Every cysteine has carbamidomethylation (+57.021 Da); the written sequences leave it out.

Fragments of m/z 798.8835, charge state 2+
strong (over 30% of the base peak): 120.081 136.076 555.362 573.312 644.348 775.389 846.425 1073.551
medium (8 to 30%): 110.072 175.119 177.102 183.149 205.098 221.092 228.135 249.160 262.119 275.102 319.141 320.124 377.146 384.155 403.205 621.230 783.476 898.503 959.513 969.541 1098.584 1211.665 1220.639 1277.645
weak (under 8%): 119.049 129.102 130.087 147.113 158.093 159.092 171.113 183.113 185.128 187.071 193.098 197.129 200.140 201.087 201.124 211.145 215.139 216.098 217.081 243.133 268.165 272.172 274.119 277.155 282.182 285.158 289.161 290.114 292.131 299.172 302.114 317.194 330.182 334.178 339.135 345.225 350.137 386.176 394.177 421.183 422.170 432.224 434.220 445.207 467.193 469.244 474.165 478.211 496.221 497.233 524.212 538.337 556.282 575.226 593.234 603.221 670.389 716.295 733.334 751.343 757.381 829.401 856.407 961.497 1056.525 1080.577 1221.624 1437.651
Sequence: DGFGFNIAMAGLNGGR
P(correct): 99%
Formula: C69H105N21O21S
Monoisotopic mass: 1595.7515 Da
Error: +0.6 ppm
Matched intensity: 50%
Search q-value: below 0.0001
Neutral mass: 1595.752 Da
Stretches of unproven order: D1-F3, G11-L12
Peak assignments:
F immonium 120.081
y(1)-NH3 158.093
internal GL 171.113
y(1) 175.119
internal GF-CO 177.102
internal IA 185.128
internal NI-CO 200.140
internal GF 205.098
internal NI 228.135
internal FN 262.119
internal GLN 285.158
y(3) 289.161
a(3) 292.131
internal NIA 299.172
b(3)-H2O 302.114
internal GFN 319.141
b(3) 320.124
b(4) 377.146
y(4)-NH3 386.176
y(4) 403.205
internal GFNI 432.224
a(5) 496.221
b(5) 524.212
y(6)-NH3 556.282
y(6) 573.312
b(6)-NH3 621.230
y(7) 644.348
b(7)-H2O 733.334
b(7) 751.343
y(8) 775.389
y(9)-NH3 829.401
y(9) 846.425
y(10) 959.513
y(11)-NH3 1056.525
y(11) 1073.551
y(13) 1277.645
Further peaks fit a co-eluting peptide: YGYLEADLDPLGLR, 2+, precursor 797.92. Ions: b(2) 221.092, y(3) 345.225, b(3) 384.155, y(5) 555.362, y(6) 670.389, y(7) 783.476, y(8) 898.503, y(9) 969.541, y(10) 1098.584, y(11) 1211.665

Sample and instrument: The proteins were cleaved with trypsin. Method used for fragmentation: HCD.